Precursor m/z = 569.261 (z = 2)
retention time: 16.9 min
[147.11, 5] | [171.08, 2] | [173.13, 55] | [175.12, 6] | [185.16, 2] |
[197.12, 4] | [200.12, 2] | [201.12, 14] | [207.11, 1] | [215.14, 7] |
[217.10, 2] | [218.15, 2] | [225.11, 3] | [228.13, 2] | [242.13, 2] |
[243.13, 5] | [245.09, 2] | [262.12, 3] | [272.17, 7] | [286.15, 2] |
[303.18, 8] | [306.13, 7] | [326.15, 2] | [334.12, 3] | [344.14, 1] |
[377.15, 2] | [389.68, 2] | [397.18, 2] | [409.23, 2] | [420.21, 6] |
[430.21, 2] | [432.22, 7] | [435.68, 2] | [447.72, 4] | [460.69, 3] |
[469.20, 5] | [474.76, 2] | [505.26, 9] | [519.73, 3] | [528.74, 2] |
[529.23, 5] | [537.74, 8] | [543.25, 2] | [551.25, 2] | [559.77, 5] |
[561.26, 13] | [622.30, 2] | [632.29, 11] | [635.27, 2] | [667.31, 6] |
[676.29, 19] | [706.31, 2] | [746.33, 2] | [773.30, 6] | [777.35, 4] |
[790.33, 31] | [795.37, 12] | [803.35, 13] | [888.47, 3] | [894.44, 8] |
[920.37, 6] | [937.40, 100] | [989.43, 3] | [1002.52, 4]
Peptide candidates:
- TVFNDEEQR - confident, 99%
Modifications: none
Calculated monoisotopic mass: 1136.5098 Da
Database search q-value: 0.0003
Observed mass: 1136.507 Da
Peak identities: {"173.13": "a2", "175.12": "y1", "201.12": "b2", "262.12": "int. FN", "286.15": "y2-NH3", "303.18": "y2", "377.15": "int. FND", "432.22": "y3", "460.69": "y7-NH3++", "469.20": "y7++", "543.25": "y4-H2O", "561.26": "y4", "676.29": "y5", "706.31": "b6", "773.30": "y6-NH3", "790.33": "y6", "920.37": "y7-NH3", "937.40": "y7"}

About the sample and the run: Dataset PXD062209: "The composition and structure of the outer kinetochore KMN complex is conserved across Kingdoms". The analysed material came from Arabidopsis thaliana. Experimental condition: material: cell suspension culture; extract: GSrhino affinity purification, on-bead digest. The protease used was trypsin. Spectra were acquired on Q Exactive.